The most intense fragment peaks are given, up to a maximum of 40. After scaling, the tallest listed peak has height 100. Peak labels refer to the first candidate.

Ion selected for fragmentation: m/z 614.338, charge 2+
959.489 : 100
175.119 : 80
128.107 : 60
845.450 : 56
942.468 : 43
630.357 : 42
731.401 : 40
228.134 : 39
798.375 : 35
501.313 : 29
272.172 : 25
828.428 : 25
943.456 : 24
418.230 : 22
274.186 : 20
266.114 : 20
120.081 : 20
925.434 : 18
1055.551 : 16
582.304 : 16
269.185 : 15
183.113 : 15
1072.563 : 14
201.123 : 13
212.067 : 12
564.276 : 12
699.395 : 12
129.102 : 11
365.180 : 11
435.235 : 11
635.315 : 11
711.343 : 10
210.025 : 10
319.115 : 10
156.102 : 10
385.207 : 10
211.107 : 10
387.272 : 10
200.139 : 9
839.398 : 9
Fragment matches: y1 +R 175.119; y2 +V 274.186; y3 +L 387.272; y4 +N 501.313; y5 +E 630.357; y6 +T 731.401; y7 +N 845.450; y8 +N 959.489; y9 +I 1072.563; b1 +(ac)-I 156.102; b2 +I 269.185; y7-NH3 828.428; y8-NH3 942.468; y9-NH3 1055.551; a1 128.107; internal IN-CO 200.139; internal IN 228.134
Possible identities:
1. (ac)-IINNTENLVR, probability 0.99
Elemental formula: C52H90N16O18
Explained intensity: 64%
Bonds covered: 9 of 9
Protein match: Phosphoserine aminotransferase (PSAT1, Q9Y617)
Location: 52-61
Taxon: Homo sapiens
Measured neutral mass: 1226.661 Da

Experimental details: The sample was prepared from Homo sapiens. Conditions of this sample: run type: fraction series; material: post-mortem brain tissue; clinical group: dementia; fraction: ERLIC fraction 06. Proteins were subjected to digestion with trypsin. Fragmentation was done with HCD.